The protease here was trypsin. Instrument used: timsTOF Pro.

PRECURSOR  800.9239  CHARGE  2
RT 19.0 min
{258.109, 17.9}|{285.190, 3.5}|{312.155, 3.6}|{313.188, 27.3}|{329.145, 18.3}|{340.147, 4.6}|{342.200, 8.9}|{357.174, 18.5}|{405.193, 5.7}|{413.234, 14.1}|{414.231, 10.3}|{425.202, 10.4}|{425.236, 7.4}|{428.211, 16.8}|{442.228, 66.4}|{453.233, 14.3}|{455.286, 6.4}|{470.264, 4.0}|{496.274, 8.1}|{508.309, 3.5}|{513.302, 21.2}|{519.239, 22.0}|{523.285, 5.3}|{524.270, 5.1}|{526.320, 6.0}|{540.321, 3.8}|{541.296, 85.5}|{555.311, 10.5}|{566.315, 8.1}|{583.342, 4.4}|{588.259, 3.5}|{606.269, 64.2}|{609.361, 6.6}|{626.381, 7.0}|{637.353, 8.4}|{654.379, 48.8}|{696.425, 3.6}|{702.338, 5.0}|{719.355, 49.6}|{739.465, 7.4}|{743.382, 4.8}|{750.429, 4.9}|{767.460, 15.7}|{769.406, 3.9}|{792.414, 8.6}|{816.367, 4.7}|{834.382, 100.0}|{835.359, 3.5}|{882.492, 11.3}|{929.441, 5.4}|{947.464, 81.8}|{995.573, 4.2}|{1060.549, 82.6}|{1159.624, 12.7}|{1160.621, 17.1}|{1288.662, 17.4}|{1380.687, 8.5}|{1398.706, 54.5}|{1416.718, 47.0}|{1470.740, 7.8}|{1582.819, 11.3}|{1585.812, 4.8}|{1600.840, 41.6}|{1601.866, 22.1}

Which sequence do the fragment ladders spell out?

At charge 2+, a precursor m/z of 800.9239 gives a neutral mass of 1599.833 Da.

y series from the C-terminal end, starting value H2O + H+ (19.018):
y? 405.193: +386.175 = an unresolved gap
y? 519.239: +114.046 = N
y? 606.269: +87.030 = S
y? 719.355: +113.086 = L/I
y? 834.382: +115.027 = D
y? 947.464: +113.082 = L/I
y? 1060.549: +113.085 = L/I
y? 1159.624: +99.075 = V
y? 1288.662: +129.038 = E
y? 1416.718: +128.056 = Q
Subtract the last y ion from the whole peptide (MH+): 184.12 = a gap that could be A + L/I

b series, reading in from the N-terminus, initial value a proton (1.007):
b? 313.188: +312.181 = an unresolved gap
b? 442.228: +129.040 = E
b? 541.296: +99.068 = V
b? 654.379: +113.083 = L/I
b? 767.460: +113.081 = L/I
b? 882.492: +115.032 = D
b? 995.573: +113.081 = L/I

Result: [gap 184.12]QEVLLDLSN[gap 386.175], incomplete where a mass is shown. Mass does not tell L from I, so L stands for either.

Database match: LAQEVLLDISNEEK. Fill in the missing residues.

- LA: calculated 184.121, observed 184.12
- EEK: calculated 386.180, observed 386.175
Calculated mass 1599.836 Da; observed 1599.833 Da.

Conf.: very high
Fragment annotation: 258.109 = internal-QE | 285.190 = a3 | 313.188 = b3 | 329.145 = internal-AQE | 342.200 = internal-EVL | 357.174 = internal-QEV | 405.193 = y3 | 414.231 = a4 | 425.202 = b4-NH3 | 428.211 = internal-AQEV | 442.228 = b4 | 455.286 = internal-EVLL | 513.302 = a5 | 519.239 = y4 | 523.285 = b5-H2O | 524.270 = b5-NH3 | 541.296 = b5 | 588.259 = y5-H2O | 606.269 = y5 | 626.381 = a6 | 637.353 = b6-NH3 | 654.379 = b6 | 719.355 = y6 | 739.465 = a7 | 767.460 = b7 | 792.414 = prec-NH3(2+) | 816.367 = y7-H2O | 834.382 = y7 | 882.492 = b8 | 947.464 = y8 | 995.573 = b9 | 1060.549 = y9 | 1159.624 = y10 | 1160.621 = y10 M+1 | 1288.662 = y11 | 1398.706 = y12-H2O | 1416.718 = y12 | 1470.740 = y13-NH3 | 1600.840 = prec